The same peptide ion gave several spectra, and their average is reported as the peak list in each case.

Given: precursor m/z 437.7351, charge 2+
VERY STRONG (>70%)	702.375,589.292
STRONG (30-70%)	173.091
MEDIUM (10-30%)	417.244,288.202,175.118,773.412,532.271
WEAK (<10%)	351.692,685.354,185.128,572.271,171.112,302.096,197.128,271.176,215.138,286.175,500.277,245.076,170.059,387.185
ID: TALGDELR (0.99)
Chemical formula: C36H63N11O14; Explained intensity: 97%; Protein: Isoleucine--tRNA ligase (ileS, P00956); Position in protein: 853-860; Order taken from the database: none
Identified fragments: 171.112 int LG, 173.091 b2, 175.118 y1, 185.128 int AL, 245.076 int DE, 271.176 y2-NH3, 286.175 b3, 288.202 y2, 302.096 int GDE, 351.692 y6^2+, 417.244 y3, 532.271 y4, 572.271 y5-NH3, 589.292 y5, 685.354 y6-NH3, 702.375 y6, 773.412 y7

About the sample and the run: Species sampled: Escherichia coli. Fragmentation method: HCD.